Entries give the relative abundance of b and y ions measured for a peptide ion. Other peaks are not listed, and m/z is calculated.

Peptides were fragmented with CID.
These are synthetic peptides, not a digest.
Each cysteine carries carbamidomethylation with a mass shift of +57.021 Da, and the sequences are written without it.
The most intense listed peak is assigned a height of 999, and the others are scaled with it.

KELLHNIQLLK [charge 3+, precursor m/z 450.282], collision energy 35
147.113 | 84 (y(1))
186.118 | 1 (b(3)²⁺)
187.144 | 6 (y(3)²⁺)
251.173 | 8 (y(4)²⁺)
258.145 | 26 (b(2))
260.197 | 39 (y(2))
307.715 | 9 (y(5)²⁺)
311.190 | 217 (b(5)²⁺)
364.737 | 65 (y(6)²⁺)
368.211 | 199 (b(6)²⁺)
371.229 | 21 (b(3))
373.281 | 55 (y(3))
424.753 | 125 (b(7)²⁺)
433.266 | 188 (y(7)²⁺)
484.313 | 152 (b(4))
488.782 | 102 (b(8)²⁺)
489.808 | 91 (y(8)²⁺)
501.340 | 230 (y(4))
545.324 | 304 (b(9)²⁺)
546.350 | 251 (y(9)²⁺)
601.866 | 643 (b(10)²⁺)
610.872 | 999 (y(10)²⁺)
614.424 | 220 (y(5))
621.372 | 65 (b(5))
728.466 | 433 (y(6))
735.415 | 13 (b(6))
848.499 | 17 (b(7))
865.525 | 25 (y(7))
976.557 | 6 (b(8))
978.609 | 6 (y(8))
1089.641 | 5 (b(9))
1091.693 | 1 (y(9))

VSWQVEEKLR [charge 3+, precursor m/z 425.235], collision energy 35
175.119 | 5 (y(1))
187.108 | 92 (b(2))
208.653 | 1 (y(3)²⁺)
273.174 | 15 (y(4)²⁺)
288.203 | 4 (y(2))
337.695 | 7 (y(5)²⁺)
373.187 | 5 (b(3))
387.229 | 25 (y(6)²⁺)
416.298 | 42 (y(3))
451.259 | 53 (y(7)²⁺)
501.246 | 7 (b(4))
544.298 | 999 (y(8)²⁺)
545.341 | 95 (y(4))
587.814 | 401 (y(9)²⁺)
600.314 | 6 (b(5))
674.383 | 3 (y(5))
729.357 | 4 (b(6))
773.452 | 6 (y(6))
901.510 | 1 (y(7))

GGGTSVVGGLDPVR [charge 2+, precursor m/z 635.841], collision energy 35
273.119 | 28 (b(4))
274.187 | 6 (y(2))
357.201 | 2 (y(7)²⁺)
360.151 | 23 (b(5))
371.240 | 280 (y(3))
456.269 | 139 (y(9)²⁺)
459.220 | 125 (b(6))
486.267 | 270 (y(4))
499.785 | 19 (y(10)²⁺)
550.309 | 35 (y(11)²⁺)
558.288 | 209 (b(7))
578.820 | 69 (y(12)²⁺)
599.351 | 91 (y(5))
607.330 | 31 (y(13)²⁺)
615.310 | 77 (b(8))
656.373 | 265 (y(6))
672.331 | 23 (b(9))
713.394 | 999 (y(7))
785.415 | 132 (b(10))
812.462 | 860 (y(8))
900.442 | 239 (b(11))
911.531 | 136 (y(9))
997.495 | 5 (b(12))
998.563 | 111 (y(10))
1096.563 | 51 (b(13))
1099.611 | 2 (y(11))

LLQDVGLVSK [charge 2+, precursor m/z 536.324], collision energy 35
227.175 | 247 (b(2))
234.145 | 89 (y(2))
252.163 | 1 (y(5)²⁺)
333.213 | 95 (y(3))
355.234 | 92 (b(3))
359.211 | 2 (y(7)²⁺)
423.240 | 321 (y(8)²⁺)
446.297 | 51 (y(4))
470.261 | 87 (b(4))
479.782 | 151 (y(9)²⁺)
503.319 | 300 (y(5))
569.329 | 116 (b(5))
602.387 | 120 (y(6))
626.351 | 36 (b(6))
717.414 | 415 (y(7))
739.435 | 55 (b(7))
838.503 | 88 (b(8))
845.473 | 999 (y(8))
925.535 | 27 (b(9))
958.557 | 36 (y(9))

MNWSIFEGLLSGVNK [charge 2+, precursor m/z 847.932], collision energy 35
246.091 | 23 (b(2))
261.156 | 88 (y(2))
360.224 | 51 (y(3))
394.237 | 5 (y(8)²⁺)
417.246 | 365 (y(4))
432.170 | 91 (b(3))
504.278 | 553 (y(5))
519.202 | 49 (b(4))
532.293 | 6 (y(10)²⁺)
617.362 | 377 (y(6))
632.286 | 125 (b(5))
632.351 | 125 (y(12)²⁺)
725.390 | 265 (y(13)²⁺)
730.446 | 114 (y(7))
779.354 | 60 (b(6))
782.412 | 52 (y(14)²⁺)
787.467 | 594 (y(8))
908.397 | 139 (b(7))
916.510 | 303 (y(9))
965.419 | 45 (b(8))
1063.578 | 999 (y(10))
1078.503 | 181 (b(9))
1176.662 | 183 (y(11))
1191.587 | 258 (b(10))
1263.694 | 253 (y(12))
1278.619 | 219 (b(11))
1335.640 | 21 (b(12))
1434.709 | 193 (b(13))
1449.774 | 74 (y(13))
1548.752 | 45 (b(14))
1563.817 | 1 (y(14))

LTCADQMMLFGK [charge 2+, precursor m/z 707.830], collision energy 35
204.134 | 37 (y(2))
215.139 | 22 (b(2))
351.203 | 267 (y(3))
375.170 | 44 (b(3))
427.717 | 4 (y(7)²⁺)
446.207 | 55 (b(4))
464.287 | 245 (y(4))
485.230 | 6 (y(8)²⁺)
561.234 | 108 (b(5))
595.327 | 181 (y(5))
600.764 | 999 (y(10)²⁺)
651.288 | 279 (y(11)²⁺)
689.292 | 291 (b(6))
726.368 | 154 (y(6))
820.333 | 67 (b(7))
854.426 | 197 (y(7))
951.373 | 127 (b(8))
969.453 | 374 (y(8))
1040.490 | 342 (y(9))
1064.457 | 175 (b(9))
1200.521 | 380 (y(10))
1211.526 | 250 (b(10))
1268.547 | 28 (b(11))
1301.569 | 16 (y(11))

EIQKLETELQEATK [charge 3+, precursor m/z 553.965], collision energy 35
160.102 | 6 (y(3)²⁺)
243.134 | 55 (b(2))
248.160 | 293 (y(2))
250.147 | 10 (b(4)²⁺)
288.653 | 80 (y(5)²⁺)
319.198 | 97 (y(3))
345.195 | 209 (y(6)²⁺)
371.193 | 90 (b(3))
371.211 | 90 (b(6)²⁺)
409.716 | 42 (y(7)²⁺)
421.735 | 26 (b(7)²⁺)
448.240 | 356 (y(4))
460.240 | 516 (y(8)²⁺)
486.256 | 144 (b(8)²⁺)
499.287 | 30 (b(4))
524.761 | 186 (y(9)²⁺)
576.299 | 999 (y(5))
581.304 | 125 (y(10)²⁺)
612.372 | 7 (b(5))
645.351 | 354 (y(11)²⁺)
671.348 | 105 (b(11)²⁺)
689.383 | 708 (y(6))
706.867 | 148 (b(12)²⁺)
709.380 | 523 (y(12)²⁺)
741.414 | 33 (b(6))
757.391 | 127 (b(13)²⁺)
818.425 | 126 (y(7))
842.462 | 22 (b(7))
919.473 | 234 (y(8))
971.504 | 77 (b(8))
1048.516 | 3 (y(9))
1084.589 | 13 (b(9))
1289.695 | 2 (y(11))
1341.690 | 2 (b(11))

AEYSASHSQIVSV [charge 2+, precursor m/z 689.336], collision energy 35
201.087 | 5 (b(2))
205.118 | 106 (y(2))
304.187 | 101 (y(3))
364.150 | 14 (b(3))
373.659 | 3 (b(7)²⁺)
385.214 | 3 (y(7)²⁺)
417.175 | 46 (b(8)²⁺)
417.271 | 46 (y(4))
451.182 | 11 (b(4))
464.248 | 4 (y(9)²⁺)
481.204 | 35 (b(9)²⁺)
507.764 | 3 (y(10)²⁺)
522.219 | 33 (b(5))
537.746 | 421 (b(10)²⁺)
545.329 | 13 (y(5))
587.280 | 999 (b(11)²⁺)
589.296 | 50 (y(11)²⁺)
609.251 | 26 (b(6))
630.796 | 710 (b(12)²⁺)
632.361 | 36 (y(6))
746.310 | 18 (b(7))
769.420 | 13 (y(7))
833.342 | 18 (b(8))
856.452 | 34 (y(8))
927.489 | 13 (y(9))
961.401 | 244 (b(9))
1014.521 | 29 (y(10))
1074.485 | 694 (b(10))
1173.553 | 853 (b(11))
1177.585 | 21 (y(11))
1260.585 | 10 (b(12))

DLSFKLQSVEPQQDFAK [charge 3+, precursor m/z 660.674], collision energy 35
218.150 | 11 (y(2))
229.118 | 65 (b(2))
296.160 | 2 (b(5)²⁺)
316.150 | 52 (b(3))
365.218 | 37 (y(3))
368.685 | 14 (y(6)²⁺)
416.732 | 18 (b(7)²⁺)
417.211 | 915 (y(7)²⁺)
460.248 | 44 (b(8)²⁺)
463.219 | 15 (b(4))
480.245 | 42 (y(4))
481.733 | 71 (y(8)²⁺)
509.782 | 132 (b(9)²⁺)
531.267 | 38 (y(9)²⁺)
574.303 | 678 (b(10)²⁺)
574.783 | 678 (y(10)²⁺)
591.314 | 42 (b(5))
608.304 | 35 (y(5))
622.830 | 31 (b(11)²⁺)
638.812 | 22 (y(11)²⁺)
686.859 | 23 (b(12)²⁺)
695.354 | 19 (y(12)²⁺)
704.398 | 14 (b(6))
736.362 | 36 (y(6))
750.888 | 19 (b(13)²⁺)
759.402 | 39 (y(13)²⁺)
808.402 | 36 (b(14)²⁺)
832.456 | 127 (b(7))
832.936 | 127 (y(14)²⁺)
833.415 | 999 (y(7))
876.452 | 705 (y(15)²⁺)
881.936 | 25 (b(15)²⁺)
917.455 | 51 (b(16)²⁺)
919.488 | 78 (b(8))
962.458 | 267 (y(8))
1018.557 | 112 (b(9))
1061.526 | 8 (y(9))
1147.599 | 257 (b(10))
1148.558 | 95 (y(10))

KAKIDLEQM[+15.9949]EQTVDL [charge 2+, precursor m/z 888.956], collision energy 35
247.129 | 1 (y(2))
328.234 | 24 (b(3))
346.197 | 4 (y(3))
441.318 | 48 (b(4))
447.245 | 11 (y(4))
463.769 | 1 (b(8)²⁺)
537.287 | 7 (b(9)²⁺)
556.345 | 122 (b(5))
575.304 | 21 (y(5))
601.808 | 13 (b(10)²⁺)
665.837 | 52 (b(11)²⁺)
669.429 | 137 (b(6))
704.346 | 13 (y(6))
716.361 | 164 (b(12)²⁺)
765.895 | 625 (b(13)²⁺)
789.390 | 5 (y(13)²⁺)
798.472 | 195 (b(7))
823.409 | 999 (b(14)²⁺)
824.909 | 52 (y(14)²⁺)
851.382 | 16 (y(7))
926.531 | 95 (b(8))
979.440 | 54 (y(8))
1073.566 | 75 (b(9))
1108.483 | 29 (y(9))
1202.609 | 80 (b(10))
1221.567 | 47 (y(10))
1330.667 | 95 (b(11))
1336.594 | 8 (y(11))
1431.715 | 17 (b(12))
1449.678 | 11 (y(12))
1530.783 | 5 (b(13))
1577.773 | 14 (y(13))
1645.810 | 1 (b(14))
1648.810 | 11 (y(14))

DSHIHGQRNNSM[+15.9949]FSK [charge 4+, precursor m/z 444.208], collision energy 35
147.113 | 36 (y(1))
191.110 | 3 (y(3)²⁺)
197.428 | 3 (b(5)³⁺)
203.066 | 82 (b(2))
216.435 | 22 (b(6)³⁺)
227.108 | 8 (b(4)²⁺)
234.145 | 40 (y(2))
259.121 | 7 (b(7)³⁺)
264.628 | 16 (y(4)²⁺)
295.638 | 185 (b(5)²⁺)
308.144 | 8 (y(5)²⁺)
311.155 | 18 (b(8)³⁺)
324.148 | 66 (b(6)²⁺)
333.827 | 13 (y(8)³⁺)
340.125 | 90 (b(3))
349.169 | 27 (b(9)³⁺)
365.165 | 15 (y(6)²⁺)
376.514 | 24 (y(9)³⁺)
381.213 | 143 (y(3))
387.183 | 63 (b(10)³⁺)
388.178 | 26 (b(7)²⁺)
395.521 | 105 (y(10)³⁺)
422.187 | 82 (y(7)²⁺)
453.209 | 66 (b(4))
465.206 | 160 (b(12)³⁺)
478.902 | 539 (y(12)³⁺)
500.237 | 48 (y(8)²⁺)
524.588 | 999 (y(13)³⁺)
528.249 | 144 (y(4))
553.599 | 270 (y(14)³⁺)
564.267 | 96 (y(9)²⁺)
580.271 | 67 (b(10)²⁺)
590.268 | 31 (b(5))
592.777 | 683 (y(10)²⁺)
615.281 | 76 (y(5))
623.787 | 54 (b(11)²⁺)
647.290 | 6 (b(6))
661.307 | 147 (y(11)²⁺)
697.305 | 162 (b(12)²⁺)
717.849 | 43 (y(12)²⁺)
729.324 | 8 (y(6))
770.839 | 63 (b(13)²⁺)
775.348 | 2 (b(7))
814.355 | 1 (b(14)²⁺)
829.894 | 1 (y(14)²⁺)
843.367 | 3 (y(7))
931.449 | 3 (b(8))
999.468 | 2 (y(8))
1045.492 | 1 (b(9))

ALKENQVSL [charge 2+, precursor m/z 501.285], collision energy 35
185.128 | 66 (b(2))
219.134 | 607 (y(2))
278.658 | 1 (b(5)²⁺)
313.223 | 48 (b(3))
318.202 | 152 (y(3))
342.687 | 46 (b(6)²⁺)
392.222 | 136 (b(7)²⁺)
409.224 | 12 (y(7)²⁺)
435.738 | 446 (b(8)²⁺)
442.266 | 49 (b(4))
446.261 | 62 (y(4))
465.766 | 26 (y(8)²⁺)
556.309 | 61 (b(5))
560.304 | 39 (y(5))
684.367 | 274 (b(6))
689.346 | 98 (y(6))
783.436 | 999 (b(7))
817.441 | 324 (y(7))
870.468 | 161 (b(8))
930.525 | 1 (y(8))

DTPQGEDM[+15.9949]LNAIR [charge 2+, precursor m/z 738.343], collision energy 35
217.082 | 1 (b(2))
288.203 | 12 (y(2))
314.135 | 1 (b(3))
359.240 | 19 (y(3))
367.205 | 1 (y(6)²⁺)
442.193 | 7 (b(4))
473.283 | 27 (y(4))
499.215 | 3 (b(5))
581.780 | 2 (y(10)²⁺)
586.367 | 11 (y(5))
628.257 | 14 (b(6))
630.306 | 999 (y(11)²⁺)
680.830 | 23 (y(12)²⁺)
733.403 | 1 (y(6))
743.284 | 1 (b(7))
848.429 | 46 (y(7))
890.320 | 5 (b(8))
977.472 | 13 (y(8))
1003.404 | 13 (b(9))
1034.494 | 61 (y(9))
1117.447 | 14 (b(10))
1162.552 | 6 (y(10))
1188.484 | 12 (b(11))
1259.605 | 11 (y(11))
1301.568 | 21 (b(12))